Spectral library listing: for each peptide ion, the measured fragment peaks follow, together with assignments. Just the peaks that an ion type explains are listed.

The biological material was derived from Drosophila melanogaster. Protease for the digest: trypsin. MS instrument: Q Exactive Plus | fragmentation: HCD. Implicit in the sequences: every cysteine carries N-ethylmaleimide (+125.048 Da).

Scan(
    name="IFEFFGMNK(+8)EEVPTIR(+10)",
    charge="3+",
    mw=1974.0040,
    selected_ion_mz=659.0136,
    moz=np.array([185.128, 187.144, 197.129, 201.124, 215.139, 229.119, 233.165, 249.124, 261.160, 277.119, 295.145, 308.161, 326.171, 390.203, 496.313, 595.381, 637.334, 646.342, 719.878, 724.424, 793.413, 848.929, 853.467, 857.934, 931.468, 1291.682]),
    h=np.array([19, 11, 9, 16, 12, 16, 100, 10, 43, 15, 12, 12, 35, 12, 50, 17, 9, 19, 32, 12, 46, 17, 19, 79, 49, 10]),
    label=["y1", "TI-28 internal", "VP internal", "EV-28 internal", "TI internal", "EV internal", "a2", "FE-28 internal", "b2", "FE internal", "FF internal", "EVP-18 internal", "EVP internal", "b3", "y4", "y5", "y11-18^2", "y11^2", "y12^2", "y6", "y13^2", "y14-18^2", "y7", "y14^2", "y15^2", "y11"]
)
Probability: 99%

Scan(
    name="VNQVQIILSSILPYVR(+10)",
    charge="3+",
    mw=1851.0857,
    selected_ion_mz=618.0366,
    moz=np.array([136.076, 173.129, 183.113, 185.127, 199.181, 201.123, 214.119, 227.175, 228.134, 242.150, 243.109, 270.145, 272.660, 288.156, 329.201, 341.218, 342.177, 355.234, 401.240, 441.246, 447.259, 470.236, 544.312, 552.278, 569.305, 657.396, 665.361, 682.389, 770.480, 778.446, 795.472, 857.512, 891.529, 908.557, 926.531, 944.544, 977.578, 1039.619, 1057.628, 1064.609, 1170.712]),
    h=np.array([3, 4, 2, 7, 4, 4, 5, 4, 3, 2, 4, 6, 14, 3, 6, 3, 12, 2, 2, 7, 4, 3, 100, 3, 12, 59, 10, 32, 19, 9, 25, 21, 3, 9, 2, 42, 2, 2, 21, 3, 3]),
    label=["immonium Y", "LS-28 internal", "LS-18 internal", "y1", "II-28 internal", "LS internal", "b2", "II internal", "QV internal", "QI internal", "NQ internal", "LSS-18 internal", "y4^2", "LSS internal", "y5^2", "VQI internal", "b3", "QII internal", "ILSS internal", "b4", "y3", "NQVQ internal", "y4", "b5-17", "b5", "y5", "b6-17", "b6", "y6", "b7-17", "b7", "y7", "b8-17", "b8", "y8-18", "y8", "b9-18", "y9-18", "y9", "b10-18", "y10"]
)
Probability: 99%

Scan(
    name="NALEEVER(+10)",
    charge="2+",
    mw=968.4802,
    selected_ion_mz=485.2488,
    moz=np.array([72.082, 84.045, 86.097, 87.056, 102.055, 158.093, 185.128, 186.088, 215.139, 243.134, 281.161, 282.145, 299.172, 314.170, 392.708, 413.239, 476.247, 542.281, 653.312, 671.324, 784.408, 855.447]),
    h=np.array([26, 6, 98, 18, 7, 100, 26, 75, 8, 8, 5, 9, 34, 8, 5, 14, 5, 36, 12, 89, 86, 6]),
    label=["immonium V", "immonium E-18", "immonium L/I", "a1", "immonium E", "a2", "y1", "b2", "LE-28 internal", "LE internal", "b3-18", "b3-17", "b3", "y2", "y6^2", "y3", "precursor-18^2", "y4", "y5-18", "y5", "y6", "y7"]
)
Probability: 99%